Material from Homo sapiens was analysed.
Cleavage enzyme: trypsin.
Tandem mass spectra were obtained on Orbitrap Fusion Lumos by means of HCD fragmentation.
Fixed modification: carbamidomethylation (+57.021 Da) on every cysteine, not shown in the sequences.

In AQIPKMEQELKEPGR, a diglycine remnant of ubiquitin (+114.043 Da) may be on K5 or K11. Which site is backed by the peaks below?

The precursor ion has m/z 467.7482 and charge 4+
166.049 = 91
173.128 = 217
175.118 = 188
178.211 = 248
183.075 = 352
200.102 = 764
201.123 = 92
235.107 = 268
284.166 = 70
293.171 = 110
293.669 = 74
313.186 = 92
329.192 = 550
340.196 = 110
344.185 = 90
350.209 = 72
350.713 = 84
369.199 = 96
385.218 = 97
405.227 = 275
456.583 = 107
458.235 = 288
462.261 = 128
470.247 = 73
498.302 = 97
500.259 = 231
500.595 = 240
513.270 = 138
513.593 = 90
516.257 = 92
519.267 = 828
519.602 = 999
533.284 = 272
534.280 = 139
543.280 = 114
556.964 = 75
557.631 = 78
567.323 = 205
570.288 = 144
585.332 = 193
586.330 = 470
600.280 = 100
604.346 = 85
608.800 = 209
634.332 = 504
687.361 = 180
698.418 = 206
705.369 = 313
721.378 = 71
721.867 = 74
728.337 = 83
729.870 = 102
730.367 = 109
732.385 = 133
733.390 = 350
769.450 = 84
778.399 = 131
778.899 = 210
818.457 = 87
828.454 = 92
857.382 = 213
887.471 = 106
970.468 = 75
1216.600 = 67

It is on K5, making the peptide AQIPK(gg)MEQELKEPGR. The modification must be on K5, not on K11, to fit y9++ at 543.280, y5+ at 586.330 and y10++ at 608.800.

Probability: 99%
Peaks accounted for:
* 519.602 = y12+++ iso1
* 519.267 = y12+++
* 200.102 = b2+
* 329.192 = y3+
* 586.330 = y5+
* 183.075 = b2-NH3+
* 458.235 = y4+
* 857.382 = PK(gg)MEQE internal
* 778.899 = y12++ iso1
* 608.800 = y10++
* 175.118 = y1+
* 534.280 = y9-H2O++
* 778.399 = y12++
* 543.280 = y9++
* 730.367 = y11++ iso1
* 729.870 = y11++
* 600.280 = PK(gg)ME internal
* 828.454 = y7+
* 313.186 = b3+
* 728.337 = PK(gg)MEQ internal
* 556.964 = y13+++
* 293.669 = y5++
* 470.247 = y8-NH3++
* 350.209 = y6++
* 1216.600 = y10+